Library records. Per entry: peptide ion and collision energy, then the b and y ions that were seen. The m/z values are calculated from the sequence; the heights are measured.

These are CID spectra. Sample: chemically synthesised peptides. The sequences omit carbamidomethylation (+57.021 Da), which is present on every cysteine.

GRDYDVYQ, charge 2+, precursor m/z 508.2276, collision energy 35
147.076, 10.1 "y1"
214.130, 0.5 "b2"
304.127, 0.1 "b5++"
310.140, 64.9 "y2"
329.157, 0.3 "b3"
409.208, 4.0 "y3"
435.193, 12.0 "b7++"
492.220, 2.6 "b4"
524.235, 1.3 "y4"
607.247, 5.1 "b5"
687.298, 0.1 "y5"
706.315, 77.5 "b6"
802.325, 0.8 "y6"
869.379, 100.0 "b7"

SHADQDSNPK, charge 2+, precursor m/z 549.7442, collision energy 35
225.098, 38.6 "b2"
244.166, 9.5 "y2"
280.637, 2.2 "y5++"
296.135, 13.5 "b3"
344.667, 4.8 "y6++"
358.208, 6.0 "y3"
402.180, 17.7 "y7++"
411.162, 6.5 "b4"
428.165, 6.7 "b8++"
445.241, 86.1 "y4"
476.691, 35.4 "b9++"
506.228, 37.2 "y9++"
560.267, 8.3 "y5"
654.248, 40.3 "b6"
688.326, 26.0 "y6"
741.280, 4.7 "b7"
803.353, 24.5 "y7"
855.323, 46.7 "b8"
874.390, 100.0 "y8"
952.375, 2.6 "b9"

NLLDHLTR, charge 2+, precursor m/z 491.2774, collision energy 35
175.119, 3.7 "y1"
228.134, 23.7 "b2"
263.658, 5.4 "y4++"
276.167, 11.8 "y2"
297.156, 0.3 "b5++"
321.172, 2.1 "y5++"
341.218, 23.5 "b3"
353.698, 0.3 "b6++"
377.714, 46.9 "y6++"
389.251, 9.7 "y3"
404.222, 0.5 "b7++"
434.256, 23.9 "y7++"
456.245, 6.6 "b4"
526.310, 33.4 "y4"
593.304, 4.6 "b5"
641.337, 73.9 "y5"
706.388, 9.0 "b6"
754.421, 100.0 "y6"
807.436, 5.3 "b7"
867.505, 1.1 "y7"